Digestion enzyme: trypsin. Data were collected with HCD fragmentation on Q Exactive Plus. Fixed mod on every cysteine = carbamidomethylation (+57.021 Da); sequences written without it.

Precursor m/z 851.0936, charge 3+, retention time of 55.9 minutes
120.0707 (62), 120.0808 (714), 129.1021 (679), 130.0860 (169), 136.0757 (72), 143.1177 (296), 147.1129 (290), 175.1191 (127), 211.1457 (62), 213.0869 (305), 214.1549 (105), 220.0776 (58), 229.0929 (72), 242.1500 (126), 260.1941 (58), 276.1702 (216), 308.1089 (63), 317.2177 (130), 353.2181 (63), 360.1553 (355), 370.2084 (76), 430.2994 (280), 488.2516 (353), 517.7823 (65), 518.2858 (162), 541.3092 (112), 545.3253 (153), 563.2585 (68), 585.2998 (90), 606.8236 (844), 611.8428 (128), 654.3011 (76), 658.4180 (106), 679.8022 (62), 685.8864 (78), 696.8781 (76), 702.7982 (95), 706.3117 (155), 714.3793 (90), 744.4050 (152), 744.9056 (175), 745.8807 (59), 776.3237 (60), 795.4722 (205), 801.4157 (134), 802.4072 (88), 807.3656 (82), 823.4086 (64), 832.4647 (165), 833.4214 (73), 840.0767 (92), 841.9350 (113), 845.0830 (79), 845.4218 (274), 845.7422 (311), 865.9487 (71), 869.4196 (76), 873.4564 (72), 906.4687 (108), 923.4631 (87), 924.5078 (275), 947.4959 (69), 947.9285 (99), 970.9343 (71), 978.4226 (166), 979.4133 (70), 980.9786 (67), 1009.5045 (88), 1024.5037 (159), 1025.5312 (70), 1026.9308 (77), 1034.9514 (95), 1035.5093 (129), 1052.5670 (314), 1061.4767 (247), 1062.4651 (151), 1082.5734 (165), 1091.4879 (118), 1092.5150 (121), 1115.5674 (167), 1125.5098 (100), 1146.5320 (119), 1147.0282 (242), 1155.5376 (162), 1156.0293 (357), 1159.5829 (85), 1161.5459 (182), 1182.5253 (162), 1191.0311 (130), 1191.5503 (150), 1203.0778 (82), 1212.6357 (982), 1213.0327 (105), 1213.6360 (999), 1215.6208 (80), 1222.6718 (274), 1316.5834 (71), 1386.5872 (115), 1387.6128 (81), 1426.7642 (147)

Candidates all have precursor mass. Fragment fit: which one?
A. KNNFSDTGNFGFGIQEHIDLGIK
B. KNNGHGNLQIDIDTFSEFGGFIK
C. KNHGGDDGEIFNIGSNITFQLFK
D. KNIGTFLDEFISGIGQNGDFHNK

A (KNNFSDTGNFGFGIQEHIDLGIK). For the b and y ions, the match counts are 25 for A, 4 for B, 2 for C and 2 for D.

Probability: 0.99
Fragment matches: imm F at 120.0808, y1-H2O at 129.1021, y1-NH3 at 130.0860, y1 at 147.1129, y2 at 260.1941, y3 at 317.2177, y4 at 430.2994, y9-H2O^2 at 517.7823, y9-NH3^2 at 518.2858, y5 at 545.3253, b10^2 at 563.2585, y11^2 at 611.8428, y6 at 658.4180, b6 at 706.3117, y7 at 795.4722, b7 at 807.3656, precursor-H2O^3 at 845.0830, precursor-NH3^3 at 845.4218, y17^2 at 923.4631, y8 at 924.5078, b9 at 978.4226, y18^2 at 980.9786, y19^2 at 1024.5037, y9 at 1052.5670, b19^2 at 1061.4767, b10 at 1125.5098, b21^2 at 1146.5320, b21^2 M+1 at 1147.0282, b11 at 1182.5253, b22^2 at 1203.0778, y11 at 1222.6718, b13 at 1386.5872, y13 at 1426.7642